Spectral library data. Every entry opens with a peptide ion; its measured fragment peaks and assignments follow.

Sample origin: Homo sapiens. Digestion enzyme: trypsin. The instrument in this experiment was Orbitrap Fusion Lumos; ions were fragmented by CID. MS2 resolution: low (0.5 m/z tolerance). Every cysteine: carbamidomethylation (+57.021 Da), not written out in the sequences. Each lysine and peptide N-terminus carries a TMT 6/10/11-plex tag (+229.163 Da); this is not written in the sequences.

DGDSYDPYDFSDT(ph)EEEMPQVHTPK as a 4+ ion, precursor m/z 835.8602
(376.0,15)[y1]  (473.3,16)[y2]  (518.5,74)[y7^2]  (584.0,48)[y8^2]  (639.5,17)  (646.3,17)[y14^3]
(648.5,61)[y9^2]  (668.6,18)  (695.4,36)[y15^3]  (702.8,19)[b10^2]  (703.8,13)  (704.4,16)
(713.0,100)[y10^2]  (746.5,17)[b11^2]  (765.9,21)  (767.3,20)[b5]  (770.2,12)  (777.4,35)[y11^2]
(782.0,33)  (786.6,34)  (787.7,28)  (797.1,20)  (803.0,29)  (819.0,15)[y12-H3PO4^2]
(820.4,51)[y18^3]  (821.8,16)  (826.7,24)  (871.6,16)  (882.3,63)[b6]  (909.8,27)[b14-H3PO4^2]
(921.3,28)  (925.4,22)[y13^2]  (949.7,19)[b14-H2O^2]  (969.0,40)[y14^2]  (1023.7,22)[b15^2]  (1042.5,16)[y15^2]
(1142.4,14)[b8]  (1238.4,35)[y19-H3PO4^2]  (1257.5,26)[b9]  (1404.6,19)[b10]
Estimated confidence: 90%
Next best: DGDSYDPYDFS(ph)DTEEEMPQVHTPK | 10%